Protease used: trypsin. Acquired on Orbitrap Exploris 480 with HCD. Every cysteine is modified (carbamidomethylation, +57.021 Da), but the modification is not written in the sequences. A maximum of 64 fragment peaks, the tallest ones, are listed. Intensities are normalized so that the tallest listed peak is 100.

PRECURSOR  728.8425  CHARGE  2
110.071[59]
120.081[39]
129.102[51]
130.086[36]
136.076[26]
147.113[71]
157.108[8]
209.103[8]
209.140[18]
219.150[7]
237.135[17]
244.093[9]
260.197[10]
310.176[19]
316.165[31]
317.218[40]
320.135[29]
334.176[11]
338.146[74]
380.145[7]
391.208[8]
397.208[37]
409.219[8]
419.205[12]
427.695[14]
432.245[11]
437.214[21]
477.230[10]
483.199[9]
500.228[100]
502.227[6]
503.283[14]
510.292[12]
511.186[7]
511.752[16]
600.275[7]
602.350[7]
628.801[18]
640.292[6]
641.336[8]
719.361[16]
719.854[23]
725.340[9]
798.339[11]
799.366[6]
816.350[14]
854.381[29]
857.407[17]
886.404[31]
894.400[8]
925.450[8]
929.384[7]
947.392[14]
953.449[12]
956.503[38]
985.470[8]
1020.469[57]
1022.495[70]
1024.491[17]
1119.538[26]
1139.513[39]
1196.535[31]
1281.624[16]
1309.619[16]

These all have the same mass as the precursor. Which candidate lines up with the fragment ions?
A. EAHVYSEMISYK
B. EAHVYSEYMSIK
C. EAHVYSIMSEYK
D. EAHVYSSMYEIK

Option: A; peptide: EAHVYSEMISYK.

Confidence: 99%
Peaks accounted for: 147.11 is y1; 310.18 is y2; 397.21 is y3; 510.29 is y4; 641.34 is y5; 857.41 is y7; 1020.47 is y8; 1119.54 is y9; 628.80 is y10^2; 338.15 is b3; 437.21 is b4; 600.28 is b5; 816.35 is b7; 947.39 is b8; 129.10 is y1-H2O; 130.09 is y1-NH3; 502.23 is y8-NH3^2; 1309.62 is y11-H2O; 320.14 is b3-H2O; 419.21 is b4-H2O; 798.34 is b7-H2O; 929.38 is b8-H2O; 409.22 is a4; 209.10 is internal AH; 209.14 is internal HV-CO; 237.14 is internal HV; 380.15 is internal YSE; 511.19 is internal YSEM; 110.07 is imm. H; 136.08 is imm. Y
Probable second peptide in the scan: RPMDPQEVADGLK, 2+, precursor 728.37. Ions: 260.20 is y2; 317.22 is y3; 432.25 is y4; 500.23 is b4; 503.28 is y5; 602.35 is y6; 725.34 is b6; 854.38 is b7; 953.45 is b8; 956.50 is y9; 1024.49 is b9; 1139.51 is b10; 1196.54 is b11